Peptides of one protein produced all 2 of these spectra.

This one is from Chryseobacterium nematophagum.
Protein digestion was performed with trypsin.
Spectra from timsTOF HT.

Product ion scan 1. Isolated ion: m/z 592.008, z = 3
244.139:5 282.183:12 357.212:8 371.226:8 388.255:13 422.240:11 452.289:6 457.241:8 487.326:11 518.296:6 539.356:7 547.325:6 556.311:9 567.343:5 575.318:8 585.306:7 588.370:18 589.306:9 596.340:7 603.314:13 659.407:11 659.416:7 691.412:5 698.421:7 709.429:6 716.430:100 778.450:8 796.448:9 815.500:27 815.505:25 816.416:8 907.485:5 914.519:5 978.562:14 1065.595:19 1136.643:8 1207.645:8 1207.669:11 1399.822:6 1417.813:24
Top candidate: SVGIPLAASYVGATVQLK [99%]
Explained peaks:
y7	716.430
y8	815.500
y14	1417.813
y10	1065.595
y5	588.370
y9	978.562
int PLAASY	603.314
y3	388.255
int PLA	282.183
y4	487.326
y12	1207.669
y6	659.407
b9	796.448
y3-NH3	371.226
y11	1136.643
b4	357.212
b9-H2O	778.450
a6	539.356
y7-H2O	698.421
b8	709.429
b6	567.343
b8-H2O	691.412

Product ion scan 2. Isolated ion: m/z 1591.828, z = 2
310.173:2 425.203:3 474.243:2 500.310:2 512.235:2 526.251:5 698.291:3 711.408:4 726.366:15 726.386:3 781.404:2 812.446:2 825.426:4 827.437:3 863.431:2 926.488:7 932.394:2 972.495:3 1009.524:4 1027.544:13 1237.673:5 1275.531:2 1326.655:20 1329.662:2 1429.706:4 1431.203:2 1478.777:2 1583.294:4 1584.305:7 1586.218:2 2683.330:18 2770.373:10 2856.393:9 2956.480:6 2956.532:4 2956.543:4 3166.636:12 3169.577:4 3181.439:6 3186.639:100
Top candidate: ILVSSPNTNTPITGTFNVPADAFVSLTDYK [99%]
Explained peaks:
y12	1326.655
y25	2683.330
y6	726.366
b10	1027.544
y26	2770.373
b28-NH3	2856.393
b9	926.488
y28	2956.480
b12	1237.673
y4	526.251
y7	825.426
b7	711.408
b10-H2O	1009.524
prec-NH3++	1583.294
y8	972.495
y3	425.203
y2	310.173
b15-H2O	1478.777
b5	500.310
b8	812.446

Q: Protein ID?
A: T9SS C-terminal target domain-containing protein (D1632_17425, A0A3M7L956).